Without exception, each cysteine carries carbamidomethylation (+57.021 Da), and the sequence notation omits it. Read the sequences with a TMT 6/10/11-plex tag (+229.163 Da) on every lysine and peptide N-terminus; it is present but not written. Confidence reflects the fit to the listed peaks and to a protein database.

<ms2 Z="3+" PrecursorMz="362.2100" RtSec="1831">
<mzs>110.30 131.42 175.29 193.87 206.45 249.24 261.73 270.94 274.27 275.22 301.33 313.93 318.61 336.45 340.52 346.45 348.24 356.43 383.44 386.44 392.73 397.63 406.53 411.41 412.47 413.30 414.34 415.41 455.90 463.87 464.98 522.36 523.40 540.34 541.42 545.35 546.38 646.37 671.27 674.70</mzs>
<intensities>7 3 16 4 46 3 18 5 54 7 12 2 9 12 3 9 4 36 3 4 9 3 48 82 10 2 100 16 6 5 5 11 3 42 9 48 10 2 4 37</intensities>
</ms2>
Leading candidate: AIMEHVR (near certain)
PTMs: only the fixed ones
Formula: C44[13C]4H82N13[15N]O12S
Monoisotopic mass: 1083.6062 Da
Mass error: +1.8 ppm
Intensity explained: 91%
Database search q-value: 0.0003
Protein match: Carboxypeptidase A2 (CPA2, P48052)
Residues: 409-415
Taxon: Homo sapiens
Observed mass: 1083.608 Da
Identified fragments: 110.30 (immonium H) | 175.29 (y1) | 206.45 (y3++) | 261.73 (y4-H2O++) | 270.94 (y4++) | 274.27 (y2) | 301.33 (b1) | 336.45 (y5++) | 356.43 (prec-H2O+++) | 386.44 (a2) | 392.73 (y6++) | 406.53 (b5++) | 411.41 (y3) | 412.47 (y3 iso1) | 414.34 (b2) | 415.41 (b2 iso1) | 455.90 (b6++) | 522.36 (y4-H2O) | 540.34 (y4) | 541.42 (y4 iso1) | 545.35 (b3) | 546.38 (b3 iso1) | 671.27 (y5) | 674.70 (b4)

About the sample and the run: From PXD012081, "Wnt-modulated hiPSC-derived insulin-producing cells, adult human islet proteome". Sample origin: Homo sapiens. Conditions of this sample: run type: fraction series; material: hiPSC-derived pancreatic endocrine cells and adult pancreatic islets (mixed in TMT pool); extract: basic pH reversed-phase peptide fraction. Cleavage enzyme: trypsin. Spectra were recorded on Orbitrap Fusion using CID fragmentation. Fragment m/z values are accurate only to about 0.5.